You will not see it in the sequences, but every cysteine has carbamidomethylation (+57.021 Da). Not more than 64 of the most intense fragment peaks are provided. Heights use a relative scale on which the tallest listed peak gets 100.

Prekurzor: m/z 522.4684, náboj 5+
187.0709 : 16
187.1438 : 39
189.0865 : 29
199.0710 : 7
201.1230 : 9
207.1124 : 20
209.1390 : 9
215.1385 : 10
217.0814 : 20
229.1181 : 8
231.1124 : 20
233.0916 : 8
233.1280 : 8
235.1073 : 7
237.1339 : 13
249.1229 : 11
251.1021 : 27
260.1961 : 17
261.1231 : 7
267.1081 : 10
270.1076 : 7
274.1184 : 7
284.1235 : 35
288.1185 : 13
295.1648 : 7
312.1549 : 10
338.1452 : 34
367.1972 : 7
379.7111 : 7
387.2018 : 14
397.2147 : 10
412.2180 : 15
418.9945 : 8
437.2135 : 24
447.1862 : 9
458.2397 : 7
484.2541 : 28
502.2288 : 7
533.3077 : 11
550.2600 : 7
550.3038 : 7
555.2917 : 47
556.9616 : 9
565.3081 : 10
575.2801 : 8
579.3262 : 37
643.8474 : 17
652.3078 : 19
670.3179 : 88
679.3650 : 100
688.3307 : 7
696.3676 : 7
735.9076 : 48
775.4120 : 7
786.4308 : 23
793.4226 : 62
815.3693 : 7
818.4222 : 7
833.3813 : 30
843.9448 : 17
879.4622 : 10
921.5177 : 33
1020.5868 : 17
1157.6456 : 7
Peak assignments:
y2+ +LK 260.1961
y4+ +SW 533.3077
y5+ +Y 696.3676
y6+ +P 793.4226
y6++ 397.2147
y7+ +K 921.5177
y8+ +V 1020.5868
y9+ +H 1157.6456
y9++ 579.3262
y10++ +E 643.8474
y11++ +A 679.3650
y12++ +I 735.9076
y13++ +T 786.4308
y14++ +D 843.9448
y15++ +A 879.4622
b6+ 688.3307
y6-H2O+ 775.4120
b3-H2O+ 387.2018
b4-H2O+ 484.2541
b5-H2O+ 555.2917
b6-H2O+ 670.3179
b7-H2O+ 833.3813
a2+ 249.1229
int. AD 187.0709
int. TI-CO 187.1438
int. DT-CO 189.0865
int. DT-H2O 199.0710
int. YA-CO 207.1124
int. HV-CO 209.1390
int. TI 215.1385
int. DT 217.0814
int. YS-H2O 233.0916
int. PY-CO 233.1280
int. YA 235.1073
int. HV 237.1339
int. YS 251.1021
int. PY 261.1231
int. EH 267.1081
int. ADT-H2O 270.1076
int. SW 274.1184
int. PAD 284.1235
int. ADT 288.1185
int. AEH 338.1452
int. KPAD 412.2180
int. AEHV 437.2135
int. PADY 447.1862
Peptide: EFKPADYADTIAEHVKPYSWLK, secure
Modifications: none
Monoisotopic mass: 2607.3009 Da
Bond coverage: 14 of 21
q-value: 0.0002
Source protein: F420-non-reducing hydrogenase subunit A (mvhA, Q50783)
Observed mass: 2607.306 Da
Residues whose order the peaks leave open: E1-D6, S19-W20, L21-K22

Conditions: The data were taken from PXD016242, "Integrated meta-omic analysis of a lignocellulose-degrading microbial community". The sample: organism: SEM1b microbial consortium (Ruminiclostridium thermocellum, Coprothermobacter proteolyticus, Methanothermobacter thermautotrophicus and others); material: cells from culture; medium: spruce cellulose medium; time: 13 h. Proteolytic enzyme: trypsin. Spectra were recorded on Q Exactive using HCD fragmentation.